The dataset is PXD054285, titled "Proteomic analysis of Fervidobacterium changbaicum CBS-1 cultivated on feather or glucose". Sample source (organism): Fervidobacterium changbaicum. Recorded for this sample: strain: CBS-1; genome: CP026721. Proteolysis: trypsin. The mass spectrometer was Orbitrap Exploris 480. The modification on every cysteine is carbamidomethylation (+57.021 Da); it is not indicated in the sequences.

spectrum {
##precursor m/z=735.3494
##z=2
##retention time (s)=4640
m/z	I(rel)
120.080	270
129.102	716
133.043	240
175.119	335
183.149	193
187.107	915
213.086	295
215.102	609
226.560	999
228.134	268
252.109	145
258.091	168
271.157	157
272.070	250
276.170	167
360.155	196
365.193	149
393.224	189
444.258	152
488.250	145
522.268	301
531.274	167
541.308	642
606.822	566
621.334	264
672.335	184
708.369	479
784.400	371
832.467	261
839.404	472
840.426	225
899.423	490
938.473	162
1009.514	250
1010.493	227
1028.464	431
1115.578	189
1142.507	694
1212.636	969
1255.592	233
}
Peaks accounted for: 120.080 -> Imm-F, 175.119 -> y1, 187.107 -> a2, 215.102 -> b2, 393.224 -> y3, 522.268 -> y4, 621.334 -> y5, 784.400 -> y6, 899.423 -> y7, 1028.464 -> y8, 1142.507 -> y9, 1255.592 -> y10
Proposed peptide: DVLNEDYVEFAR
Conf.: very high
Error: +0.6 ppm
Share of listed intensity explained: 36%
Protein: ABC transporter permease (CBS1_06680, A0ABX5QSQ9)
Residues: 213-224
Taxon: Fervidobacterium changbaicum
Termini: one end was not made by the enzyme